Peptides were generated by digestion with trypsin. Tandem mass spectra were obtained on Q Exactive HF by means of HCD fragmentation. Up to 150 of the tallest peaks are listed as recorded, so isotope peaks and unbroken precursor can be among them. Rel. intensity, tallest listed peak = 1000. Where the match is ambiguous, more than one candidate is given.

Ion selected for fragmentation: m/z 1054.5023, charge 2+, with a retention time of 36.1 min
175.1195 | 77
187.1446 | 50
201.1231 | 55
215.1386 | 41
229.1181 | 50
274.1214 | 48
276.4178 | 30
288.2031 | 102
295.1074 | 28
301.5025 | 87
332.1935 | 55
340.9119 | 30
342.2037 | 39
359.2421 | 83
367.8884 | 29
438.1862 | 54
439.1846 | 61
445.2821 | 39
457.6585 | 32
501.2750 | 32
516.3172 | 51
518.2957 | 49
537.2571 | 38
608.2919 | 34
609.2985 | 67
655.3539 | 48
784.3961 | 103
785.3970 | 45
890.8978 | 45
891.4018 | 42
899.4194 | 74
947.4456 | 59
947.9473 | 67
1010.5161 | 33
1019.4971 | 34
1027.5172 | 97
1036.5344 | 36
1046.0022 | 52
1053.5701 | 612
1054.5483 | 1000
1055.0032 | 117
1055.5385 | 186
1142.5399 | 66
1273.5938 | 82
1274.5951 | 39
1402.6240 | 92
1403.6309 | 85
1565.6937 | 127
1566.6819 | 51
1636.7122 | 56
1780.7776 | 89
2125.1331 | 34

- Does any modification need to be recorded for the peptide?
  No reportable modification.

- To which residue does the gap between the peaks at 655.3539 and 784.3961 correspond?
  The spacing of 129.0422 matches glutamate (E), whose residue mass is 129.0426.

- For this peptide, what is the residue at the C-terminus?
  It is arginine (R).

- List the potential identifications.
  1. ITIGSAYEMDKDEHTEIR (99%)

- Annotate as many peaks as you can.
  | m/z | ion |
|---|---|
| 175.1195 | y1+ |
| 187.1446 | a2+ |
| 215.1386 | b2+ |
| 288.2031 | y2+ |
| 501.2750 | y4-NH3+ |
| 518.2957 | y4+ |
| 655.3539 | y5+ |
| 784.3961 | y6+ |
| 785.3970 | y6+ isotope |
| 890.8978 | y15++ |
| 891.4018 | y15++ isotope |
| 899.4194 | y7+ |
| 947.4456 | y16++ |
| 947.9473 | y16++ isotope |
| 1027.5172 | y8+ |
| 1046.0022 | parent-NH3++ |
| 1142.5399 | y9+ |
| 1273.5938 | y10+ |
| 1274.5951 | y10+ isotope |
| 1402.6240 | y11+ |
| 1403.6309 | y11+ isotope |
| 1565.6937 | y12+ |
| 1636.7122 | y13+ |
| 1780.7776 | y15+ |

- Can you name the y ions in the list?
  y1, y2, y4, y5, y6, y7, y8, y9, y10, y11, y12, y13, y15 and y16.

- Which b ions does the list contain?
  b2.

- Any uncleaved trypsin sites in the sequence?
  Missed cleavages: 1; C-terminal to K11.

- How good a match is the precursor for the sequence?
  From the calculated m/z, 1054.5019, an error of +0.4 ppm follows.